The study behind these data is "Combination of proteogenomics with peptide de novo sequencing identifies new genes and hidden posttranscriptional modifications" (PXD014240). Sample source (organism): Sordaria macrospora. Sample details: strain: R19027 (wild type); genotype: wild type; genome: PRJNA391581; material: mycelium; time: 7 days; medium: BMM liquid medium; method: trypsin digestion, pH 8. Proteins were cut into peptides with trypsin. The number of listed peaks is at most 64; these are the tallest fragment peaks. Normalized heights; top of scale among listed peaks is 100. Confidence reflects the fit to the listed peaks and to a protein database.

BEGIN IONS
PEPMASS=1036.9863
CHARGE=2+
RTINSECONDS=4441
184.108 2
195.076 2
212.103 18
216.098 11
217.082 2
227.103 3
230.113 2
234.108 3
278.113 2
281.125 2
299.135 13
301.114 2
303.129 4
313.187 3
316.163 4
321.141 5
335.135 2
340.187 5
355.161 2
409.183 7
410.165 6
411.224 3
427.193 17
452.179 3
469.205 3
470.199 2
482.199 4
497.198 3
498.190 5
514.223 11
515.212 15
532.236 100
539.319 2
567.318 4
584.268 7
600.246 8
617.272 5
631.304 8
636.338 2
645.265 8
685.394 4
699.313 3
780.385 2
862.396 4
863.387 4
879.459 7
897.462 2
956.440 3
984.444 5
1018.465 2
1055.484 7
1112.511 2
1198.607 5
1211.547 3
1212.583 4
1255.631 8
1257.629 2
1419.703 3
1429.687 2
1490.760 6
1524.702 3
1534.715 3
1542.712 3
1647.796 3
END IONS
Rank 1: FGYNYPELAGVSGSVPNSQS
Assignment confidence: 99%
Modified residues: none; Formula: C92H133N23O32; Monoisotopic mass: 2071.9487 Da; Explained intensity: 66%; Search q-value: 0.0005; From protein: Tyrosinase copper-binding domain-containing protein (SMACR_04920, A0A8S8ZRM5); Residues: 413-432; Specificity: one end was not made by the enzyme
Marked peaks: 184.108 -> int(PN-CO); 212.103 -> int(PN); 216.098 -> y(2)-H2O+; 217.082 -> y(2)-NH3+; 227.103 -> int(PE); 234.108 -> y(2)+; 278.113 -> int(YN); 281.125 -> int(PNS-H2O); 299.135 -> int(PNS); 303.129 -> y(3)-H2O+; 321.141 -> y(3)+; 335.135 -> int(GYN); 340.187 -> int(PEL); 411.224 -> int(PELA); 427.193 -> int(PNSQ); 482.199 -> b(4)+; 514.223 -> y(5)-H2O+; 515.212 -> y(5)-NH3+; 532.236 -> y(5)+; 617.272 -> a(5)+; 631.304 -> y(6)+; 645.265 -> b(5)+; 862.396 -> y(9)+; 984.444 -> b(8)+; 1055.484 -> b(9)+; 1112.511 -> b(10)+; 1524.702 -> b(15)-NH3+